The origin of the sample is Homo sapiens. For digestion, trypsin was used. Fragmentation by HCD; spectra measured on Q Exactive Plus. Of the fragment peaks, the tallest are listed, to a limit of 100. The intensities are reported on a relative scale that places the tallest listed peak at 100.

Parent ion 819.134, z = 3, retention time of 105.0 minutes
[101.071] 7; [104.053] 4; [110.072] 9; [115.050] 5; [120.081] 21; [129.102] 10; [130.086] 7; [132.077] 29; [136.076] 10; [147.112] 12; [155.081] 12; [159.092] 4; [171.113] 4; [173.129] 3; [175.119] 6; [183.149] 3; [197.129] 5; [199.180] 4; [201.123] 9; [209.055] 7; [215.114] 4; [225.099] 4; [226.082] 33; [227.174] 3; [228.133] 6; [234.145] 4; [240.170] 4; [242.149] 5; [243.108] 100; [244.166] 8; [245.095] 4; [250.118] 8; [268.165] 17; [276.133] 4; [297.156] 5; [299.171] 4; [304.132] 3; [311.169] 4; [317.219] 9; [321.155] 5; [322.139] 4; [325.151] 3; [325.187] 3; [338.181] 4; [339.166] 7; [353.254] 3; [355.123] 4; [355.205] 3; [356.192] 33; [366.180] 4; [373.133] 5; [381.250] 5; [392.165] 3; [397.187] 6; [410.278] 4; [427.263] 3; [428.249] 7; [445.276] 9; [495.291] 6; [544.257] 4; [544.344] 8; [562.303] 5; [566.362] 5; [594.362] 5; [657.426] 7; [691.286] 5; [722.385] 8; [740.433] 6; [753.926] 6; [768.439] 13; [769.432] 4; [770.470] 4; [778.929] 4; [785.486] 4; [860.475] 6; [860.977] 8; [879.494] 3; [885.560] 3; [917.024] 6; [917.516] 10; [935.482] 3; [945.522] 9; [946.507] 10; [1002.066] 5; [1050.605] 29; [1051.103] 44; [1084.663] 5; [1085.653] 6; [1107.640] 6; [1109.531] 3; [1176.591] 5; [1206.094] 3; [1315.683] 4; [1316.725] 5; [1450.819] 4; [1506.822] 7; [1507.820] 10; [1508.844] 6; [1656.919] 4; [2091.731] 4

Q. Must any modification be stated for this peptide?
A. No, none to report.

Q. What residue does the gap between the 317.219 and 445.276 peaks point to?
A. Peak-to-peak difference 128.057; matches glutamine (Q), residue mass 128.059.

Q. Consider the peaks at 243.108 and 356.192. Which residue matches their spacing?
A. The difference is 113.084, which corresponds to leucine or isoleucine (L/I), residue mass 113.084.

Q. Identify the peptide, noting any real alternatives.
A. NQLPGILGGVGPMHSLVQLVQGLK, 0.99

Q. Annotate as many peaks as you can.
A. 147.112 -> y1 | 317.219 -> y3 | 445.276 -> y4 | 544.344 -> y5 | 657.426 -> y6 | 785.486 -> y7 | 1084.663 -> y10 | 753.926 -> y14++ | 860.475 -> y17++ | 917.024 -> y18++ | 1002.066 -> y20++ | 1050.605 -> y21++ | 243.108 -> b2 | 356.192 -> b3 | 129.102 -> y1-H2O | 130.086 -> y1-NH3 | 427.263 -> y4-H2O | 428.249 -> y4-NH3 | 225.099 -> b2-H2O | 226.082 -> b2-NH3 | 338.181 -> b3-H2O | 339.166 -> b3-NH3 | 215.114 -> a2 | 228.133 -> internal LGG | 268.165 -> internal LPG | 299.171 -> internal QGL | 311.169 -> internal GVGP | 381.250 -> internal LPGI | 495.291 -> internal PGILGG | 101.071 -> immonium Q | 104.053 -> immonium M | 110.072 -> immonium H | 860.977 -> y17++ 13C | 1051.103 -> y21++ 13C